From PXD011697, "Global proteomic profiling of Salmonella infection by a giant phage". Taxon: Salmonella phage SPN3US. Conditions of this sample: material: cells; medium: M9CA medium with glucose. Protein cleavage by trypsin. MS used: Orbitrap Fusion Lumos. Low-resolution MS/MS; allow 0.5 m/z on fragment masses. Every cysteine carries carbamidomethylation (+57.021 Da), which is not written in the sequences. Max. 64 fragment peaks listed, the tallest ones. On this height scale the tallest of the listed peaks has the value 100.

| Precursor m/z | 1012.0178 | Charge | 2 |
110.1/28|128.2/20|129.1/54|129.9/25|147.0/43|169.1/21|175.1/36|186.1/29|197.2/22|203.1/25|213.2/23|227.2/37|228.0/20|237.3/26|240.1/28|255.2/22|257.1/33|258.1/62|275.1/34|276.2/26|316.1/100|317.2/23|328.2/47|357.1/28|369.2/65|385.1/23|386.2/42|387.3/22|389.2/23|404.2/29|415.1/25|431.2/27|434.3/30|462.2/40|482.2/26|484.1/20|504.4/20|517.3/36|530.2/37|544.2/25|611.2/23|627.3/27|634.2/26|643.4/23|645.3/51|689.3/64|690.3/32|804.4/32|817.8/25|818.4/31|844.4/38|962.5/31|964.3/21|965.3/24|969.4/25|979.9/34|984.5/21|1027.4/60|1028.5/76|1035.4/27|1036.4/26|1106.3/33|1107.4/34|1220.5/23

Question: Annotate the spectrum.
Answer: 129.1 = y1-H2O | 645.3 = y5 | 147.0 = y1 | 462.2 = b4 | 844.4 = y7 | 530.2 = y9++ | 517.3 = y4 | 275.1 = y2 | 257.1 = y2-H2O | 962.5 = y17++ | 818.4 = b8 | 404.2 = y3 | 110.1 = Imm-H | 627.3 = y5-H2O | 634.2 = b6 | 965.3 = b9 | 197.2 = b2 | 169.1 = a2

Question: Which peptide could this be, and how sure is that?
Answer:
1. VPQHGDALM(+15.99)TIAQQLEQK [very high, 99%]

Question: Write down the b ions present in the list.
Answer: b2, b4, b6, b8 and b9.

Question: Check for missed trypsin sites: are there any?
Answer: None present.